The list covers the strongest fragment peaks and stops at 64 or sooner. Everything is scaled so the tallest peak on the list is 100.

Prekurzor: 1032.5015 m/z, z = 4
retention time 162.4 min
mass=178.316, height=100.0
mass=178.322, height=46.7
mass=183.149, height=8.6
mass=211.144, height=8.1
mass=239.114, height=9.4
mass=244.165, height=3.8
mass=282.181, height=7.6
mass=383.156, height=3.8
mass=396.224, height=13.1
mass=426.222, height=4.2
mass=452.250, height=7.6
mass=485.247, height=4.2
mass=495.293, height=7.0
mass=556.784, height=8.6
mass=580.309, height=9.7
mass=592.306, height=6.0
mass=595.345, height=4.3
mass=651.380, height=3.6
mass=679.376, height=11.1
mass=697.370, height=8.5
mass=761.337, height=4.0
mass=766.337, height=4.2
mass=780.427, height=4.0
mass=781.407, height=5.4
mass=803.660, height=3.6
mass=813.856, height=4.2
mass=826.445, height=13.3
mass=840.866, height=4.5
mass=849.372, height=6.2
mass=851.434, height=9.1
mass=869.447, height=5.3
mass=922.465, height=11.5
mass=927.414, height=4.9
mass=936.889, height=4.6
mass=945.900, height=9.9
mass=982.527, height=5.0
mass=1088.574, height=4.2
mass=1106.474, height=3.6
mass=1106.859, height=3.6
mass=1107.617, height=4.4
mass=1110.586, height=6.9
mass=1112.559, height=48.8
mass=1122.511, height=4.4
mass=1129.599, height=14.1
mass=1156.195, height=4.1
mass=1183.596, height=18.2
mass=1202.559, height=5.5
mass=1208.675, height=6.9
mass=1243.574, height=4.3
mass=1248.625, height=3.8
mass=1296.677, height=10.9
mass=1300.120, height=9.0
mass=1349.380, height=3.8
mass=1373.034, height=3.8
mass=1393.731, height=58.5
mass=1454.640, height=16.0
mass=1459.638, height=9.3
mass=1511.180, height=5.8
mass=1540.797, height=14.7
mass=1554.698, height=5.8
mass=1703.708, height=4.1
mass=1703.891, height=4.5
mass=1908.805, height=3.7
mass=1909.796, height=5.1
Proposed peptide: GIFFDKN(+0.98)VSM(+15.99)SSEC(+57.02)STTPSPGIQVFPIAPSFADTFLSK
Assignment confidence: 80%
Matched peaks: [(595.345, "y5"), (781.407, "y7"), (1112.559, "y10"), (556.784, "y10^2+"), (1183.596, "y11"), (592.306, "y11^2+"), (1296.677, "y12"), (1393.731, "y13"), (697.370, "y13^2+"), (1540.797, "y14"), (922.465, "b8"), (1243.574, "b11"), (1459.638, "b13"), (1908.805, "b17"), (945.900, "b17-H2O^2+"), (282.181, "int PIA"), (396.224, "int PGIQ"), (452.250, "int PSPGI"), (495.293, "int PGIQV"), (580.309, "int PSPGIQ"), (1909.796, "b17 isotope")]

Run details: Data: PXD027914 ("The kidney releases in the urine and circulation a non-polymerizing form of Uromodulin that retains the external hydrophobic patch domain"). Source species: Homo sapiens. Sample details: method: Orbitrap Fusion Lumos, trypsin digest, EThcD. Enzyme: trypsin. Fragmentation = HCD.